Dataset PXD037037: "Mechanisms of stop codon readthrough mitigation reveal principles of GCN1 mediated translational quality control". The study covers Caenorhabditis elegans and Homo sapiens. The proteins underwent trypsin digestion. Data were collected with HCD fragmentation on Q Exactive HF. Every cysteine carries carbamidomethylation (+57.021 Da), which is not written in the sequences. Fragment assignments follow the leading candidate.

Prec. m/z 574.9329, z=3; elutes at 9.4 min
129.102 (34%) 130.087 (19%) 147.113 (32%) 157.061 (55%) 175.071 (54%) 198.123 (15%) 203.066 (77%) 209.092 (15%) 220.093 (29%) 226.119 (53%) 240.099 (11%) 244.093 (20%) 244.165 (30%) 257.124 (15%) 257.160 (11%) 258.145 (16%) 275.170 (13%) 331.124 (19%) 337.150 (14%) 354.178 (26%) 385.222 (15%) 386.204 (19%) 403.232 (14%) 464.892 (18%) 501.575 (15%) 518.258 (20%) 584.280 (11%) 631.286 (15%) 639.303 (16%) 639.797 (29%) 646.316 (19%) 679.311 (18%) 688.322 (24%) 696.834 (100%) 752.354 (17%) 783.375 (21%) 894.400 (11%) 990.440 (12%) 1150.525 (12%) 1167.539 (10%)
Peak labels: 147.113 y1+ +K; 275.170 y2+ +Q; 403.232 y3+ +Q; 518.258 y4+ +D; 646.316 y5+ +Q; 783.375 y6+ +H; 584.280 y9++ +QQQ; 696.834 y11++ +PQ; 464.892 y11+++; 203.066 b2+ +SD; 331.124 b3+ +Q; 129.102 y1-H2O+; 130.087 y1-NH3+; 257.160 y2-H2O+; 258.145 y2-NH3+; 385.222 y3-H2O+; 386.204 y3-NH3+; 894.400 y7-NH3+; 1150.525 y9-NH3+; 639.303 y10-H2O++; 639.797 y10-NH3++; 688.322 y11-NH3++; 752.354 y12-NH3++; 175.071 a2+; 198.123 internal QP-CO; 226.119 internal QP; 244.093 internal DQ; 257.124 internal QQ; 354.178 internal QPQ
Top hit: SDQPQQQQHQDQQK
Certainty: 99%
Formula: C68H107N25O28 | Theoretical neutral mass: 1721.7717 Da | Mass error: +3.0 ppm | Matched intensity: 77% | Bond coverage: 9 of 13 | Stretches of unproven order: S1-D2, P4-Q5